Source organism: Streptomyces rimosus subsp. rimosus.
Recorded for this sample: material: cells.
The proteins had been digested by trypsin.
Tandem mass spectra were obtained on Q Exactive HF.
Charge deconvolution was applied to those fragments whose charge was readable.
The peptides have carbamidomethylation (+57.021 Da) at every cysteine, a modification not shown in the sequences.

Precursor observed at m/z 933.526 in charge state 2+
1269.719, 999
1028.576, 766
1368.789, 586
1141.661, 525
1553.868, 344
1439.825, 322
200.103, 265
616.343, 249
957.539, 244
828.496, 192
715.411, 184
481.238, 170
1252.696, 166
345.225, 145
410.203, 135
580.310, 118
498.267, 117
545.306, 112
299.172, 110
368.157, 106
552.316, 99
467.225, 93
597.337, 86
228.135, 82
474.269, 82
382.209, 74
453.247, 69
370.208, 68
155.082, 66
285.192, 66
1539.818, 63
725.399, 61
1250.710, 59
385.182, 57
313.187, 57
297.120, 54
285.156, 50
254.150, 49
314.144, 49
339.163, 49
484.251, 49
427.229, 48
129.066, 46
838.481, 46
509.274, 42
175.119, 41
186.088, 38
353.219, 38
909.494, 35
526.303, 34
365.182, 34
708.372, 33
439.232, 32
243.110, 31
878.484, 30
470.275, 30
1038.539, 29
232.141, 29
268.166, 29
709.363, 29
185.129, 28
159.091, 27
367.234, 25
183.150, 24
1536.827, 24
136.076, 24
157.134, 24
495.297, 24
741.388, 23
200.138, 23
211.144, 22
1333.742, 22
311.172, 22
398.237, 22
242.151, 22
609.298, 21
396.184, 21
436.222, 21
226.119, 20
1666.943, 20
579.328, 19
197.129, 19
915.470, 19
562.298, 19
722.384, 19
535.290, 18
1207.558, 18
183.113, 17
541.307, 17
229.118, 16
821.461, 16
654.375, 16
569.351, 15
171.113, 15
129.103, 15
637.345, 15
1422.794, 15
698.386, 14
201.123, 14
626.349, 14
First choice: GAALNAVQIAELVAAELRG
Conf.: 99%
PTMs: none; Elemental formula: C81H140N24O26; Bond coverage: 16 of 18; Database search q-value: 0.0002; Order taken from the database: G1-A2, R18-G19
Fragment annotation:
m/z 232.141: y2+
m/z 345.225: y3+
m/z 474.269: y4+
m/z 545.306: y5+
m/z 616.343: y6+
m/z 715.411: y7+
m/z 828.496: y8+
m/z 957.539: y9+
m/z 1028.576: y10+
m/z 1141.661: y11+
m/z 1269.719: y12+
m/z 1368.789: y13+
m/z 1439.825: y14+
m/z 1553.868: y15+
m/z 1666.943: y16+
m/z 129.066: b2+
m/z 200.103: b3+
m/z 313.187: b4+
m/z 427.229: b5+
m/z 498.267: b6+
m/z 597.337: b7+
m/z 725.399: b8+
m/z 838.481: b9+
m/z 1250.710: b13+
m/z 698.386: y7-NH3+
m/z 1252.696: y12-NH3+
m/z 1422.794: y14-NH3+
m/z 410.203: b5-NH3+
m/z 481.238: b6-NH3+
m/z 579.328: b7-H2O+
m/z 580.310: b7-NH3+
m/z 708.372: b8-NH3+
m/z 821.461: b9-NH3+
m/z 285.192: a4+
m/z 470.275: a6+
m/z 157.134: int. AL-CO
m/z 171.113: int. AV
m/z 185.129: int. AL
m/z 186.088: int. NA
m/z 200.138: int. LN-CO
m/z 228.135: int. LN
m/z 242.151: int. QI
m/z 285.156: int. NAV
m/z 299.172: int. ALN
m/z 370.208: int. AALN
m/z 398.237: int. LNAV